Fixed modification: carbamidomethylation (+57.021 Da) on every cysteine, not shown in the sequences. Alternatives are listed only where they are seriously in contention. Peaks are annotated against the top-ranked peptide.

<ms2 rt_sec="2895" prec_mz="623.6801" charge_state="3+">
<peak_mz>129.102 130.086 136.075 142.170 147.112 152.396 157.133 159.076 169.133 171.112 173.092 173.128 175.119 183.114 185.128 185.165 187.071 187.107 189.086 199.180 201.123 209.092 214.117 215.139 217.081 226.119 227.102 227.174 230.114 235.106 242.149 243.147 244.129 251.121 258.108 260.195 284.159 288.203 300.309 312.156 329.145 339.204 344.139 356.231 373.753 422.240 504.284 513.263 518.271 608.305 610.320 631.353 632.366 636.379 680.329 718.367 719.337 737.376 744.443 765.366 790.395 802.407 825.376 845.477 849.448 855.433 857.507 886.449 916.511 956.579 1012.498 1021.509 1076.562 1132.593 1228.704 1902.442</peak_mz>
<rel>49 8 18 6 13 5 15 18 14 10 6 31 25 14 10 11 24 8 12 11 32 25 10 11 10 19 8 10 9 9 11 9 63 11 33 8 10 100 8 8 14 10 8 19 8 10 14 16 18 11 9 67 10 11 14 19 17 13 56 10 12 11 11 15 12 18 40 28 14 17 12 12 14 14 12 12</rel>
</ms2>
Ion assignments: y_1 +R at 175.119 | y_4 +QNT at 518.271 | y_5 +L at 631.353 | y_6 +L at 744.443 | y_7 +L at 857.507 | y_8 +V at 956.579 | y_11 +SGQ at 1228.704 | b_2 +DA at 187.071 | b_3 +A at 258.108 | b_4 +A at 329.145 | b_6 +AL at 513.263 | b_11 at 1012.498 | y_4-17^2 at 251.121 | a_2 at 159.076 | a_3 at 230.114 | internal-AAA at 214.117
Putative peptide: DAAAALQSGQVLLLQNTR
ID confidence: confident
Mods: none
Chemical formula: C79H137N25O27
Monoisotopic mass: 1868.0116 Da
Error: +3.7 ppm
Cleavages seen: 11 of 17
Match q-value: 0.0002
Taxon: Pseudoramibacter alactolyticus
Precursor neutral mass: 1868.018 Da
Order taken from the database: D1-A2, A5-L6, S8-Q10, Q15-T17

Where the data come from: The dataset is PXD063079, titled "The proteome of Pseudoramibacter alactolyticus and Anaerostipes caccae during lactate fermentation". Organisms in this study: Anaerostipes caccae and Pseudoramibacter alactolyticus. The sample: material: cells; time: mid-exponential phase. The proteins were cleaved with trypsin. Mass spectrometer Q Exactive, fragmentation HCD.